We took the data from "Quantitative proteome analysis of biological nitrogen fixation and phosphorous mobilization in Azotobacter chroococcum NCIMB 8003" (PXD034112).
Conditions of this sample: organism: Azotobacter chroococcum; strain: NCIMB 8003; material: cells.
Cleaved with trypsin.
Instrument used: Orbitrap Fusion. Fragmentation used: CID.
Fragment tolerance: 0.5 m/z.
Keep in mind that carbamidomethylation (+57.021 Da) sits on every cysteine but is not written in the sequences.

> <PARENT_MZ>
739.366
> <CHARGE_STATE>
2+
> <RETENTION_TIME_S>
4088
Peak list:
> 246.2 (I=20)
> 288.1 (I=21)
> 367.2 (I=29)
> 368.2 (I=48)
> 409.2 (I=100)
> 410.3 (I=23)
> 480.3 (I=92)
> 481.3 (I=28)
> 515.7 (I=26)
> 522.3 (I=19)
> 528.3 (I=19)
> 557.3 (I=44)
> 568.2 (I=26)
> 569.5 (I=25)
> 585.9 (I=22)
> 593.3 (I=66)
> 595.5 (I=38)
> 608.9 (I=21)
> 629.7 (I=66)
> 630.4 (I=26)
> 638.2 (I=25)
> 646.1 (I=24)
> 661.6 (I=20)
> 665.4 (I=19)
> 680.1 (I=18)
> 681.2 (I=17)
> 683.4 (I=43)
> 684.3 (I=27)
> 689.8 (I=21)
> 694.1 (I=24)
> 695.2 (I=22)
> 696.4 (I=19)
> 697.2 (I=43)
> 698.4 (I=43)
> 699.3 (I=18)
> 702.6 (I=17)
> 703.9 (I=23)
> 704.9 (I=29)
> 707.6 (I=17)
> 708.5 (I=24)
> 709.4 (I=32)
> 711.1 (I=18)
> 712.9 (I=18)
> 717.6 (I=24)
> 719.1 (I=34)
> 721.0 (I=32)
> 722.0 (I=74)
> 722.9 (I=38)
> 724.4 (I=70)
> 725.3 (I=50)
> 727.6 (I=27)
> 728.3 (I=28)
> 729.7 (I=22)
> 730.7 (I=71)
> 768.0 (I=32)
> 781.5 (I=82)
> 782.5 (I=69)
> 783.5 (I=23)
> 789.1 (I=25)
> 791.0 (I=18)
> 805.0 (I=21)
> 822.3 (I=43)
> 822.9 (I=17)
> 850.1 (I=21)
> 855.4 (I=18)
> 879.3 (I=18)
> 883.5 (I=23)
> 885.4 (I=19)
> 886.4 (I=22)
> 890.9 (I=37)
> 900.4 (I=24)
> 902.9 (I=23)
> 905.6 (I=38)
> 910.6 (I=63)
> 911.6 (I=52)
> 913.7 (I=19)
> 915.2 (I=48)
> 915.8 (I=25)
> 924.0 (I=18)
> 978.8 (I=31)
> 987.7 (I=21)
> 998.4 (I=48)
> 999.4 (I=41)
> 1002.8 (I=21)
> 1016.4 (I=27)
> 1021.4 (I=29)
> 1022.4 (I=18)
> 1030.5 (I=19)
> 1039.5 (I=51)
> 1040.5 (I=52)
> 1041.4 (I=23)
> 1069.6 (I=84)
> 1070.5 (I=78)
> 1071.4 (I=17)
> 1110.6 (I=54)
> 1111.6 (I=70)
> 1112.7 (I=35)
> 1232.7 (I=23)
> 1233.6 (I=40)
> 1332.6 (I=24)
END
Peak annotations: [(409.2, "y3"), (480.3, "y4"), (1069.6, "b10"), (781.5, "y7"), (730.7, "precursor-H2O^2+"), (724.4, "y6"), (593.3, "y5"), (910.6, "y8"), (1110.6, "y10"), (1039.5, "y9"), (368.2, "b3"), (998.4, "b9"), (697.2, "b6"), (481.3, "y4 13C"), (568.2, "b5"), (410.3, "y3 13C"), (1232.7, "b11"), (246.2, "y2"), (885.4, "b8"), (711.1, "y12^2+")]
Rank 1: GYFAEEGMLAYVK (prob. 99%)
Modifications: none
Calculated monoisotopic mass: 1476.6959 Da
Share of listed intensity explained: 30%
Cleavages seen: 10 of 12
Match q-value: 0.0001
Precursor neutral mass: 1476.717 Da